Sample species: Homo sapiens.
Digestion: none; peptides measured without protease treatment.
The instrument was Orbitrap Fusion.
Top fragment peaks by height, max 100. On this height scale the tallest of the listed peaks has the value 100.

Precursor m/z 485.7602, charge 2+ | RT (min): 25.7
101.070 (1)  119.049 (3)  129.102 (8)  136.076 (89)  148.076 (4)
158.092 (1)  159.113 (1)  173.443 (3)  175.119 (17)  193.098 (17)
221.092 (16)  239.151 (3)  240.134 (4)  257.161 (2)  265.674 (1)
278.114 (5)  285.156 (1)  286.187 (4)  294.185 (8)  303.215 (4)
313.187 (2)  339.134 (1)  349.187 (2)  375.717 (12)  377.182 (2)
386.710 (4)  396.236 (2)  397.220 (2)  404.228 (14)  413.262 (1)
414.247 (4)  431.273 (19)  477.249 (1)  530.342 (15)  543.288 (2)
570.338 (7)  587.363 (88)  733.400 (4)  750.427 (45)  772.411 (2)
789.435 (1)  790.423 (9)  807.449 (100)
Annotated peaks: 807.449 (y7); 136.076 (immonium Y); 587.363 (y5); 750.427 (y6); 431.273 (y3); 175.119 (y1); 193.098 (a2); 221.092 (b2); 530.342 (y4); 404.228 (y7 2+); 375.717 (y6 2+); 790.423 (y7-NH3); 294.185 (y5 2+); 570.338 (y5-NH3); 278.114 (internal GYG); 303.215 (y2); 733.400 (y6-NH3); 414.247 (y3-NH3); 286.187 (y2-NH3); 257.161 (y4-NH3 2+); 377.182 (internal GYGV); 265.674 (y4 2+); 477.249 (prec-NH3 2+); 413.262 (y3-H2O); 285.156 (internal GVQ); 101.070 (immonium Q); 158.092 (y1-NH3)
Match: YGYGVQKR, probability 99%
Modifications: none
Calculated monoisotopic mass: 969.5032 Da
Error: +2.7 ppm
Matched intensity: 92%
Cleavages seen: 7 of 7
Organism: Homo sapiens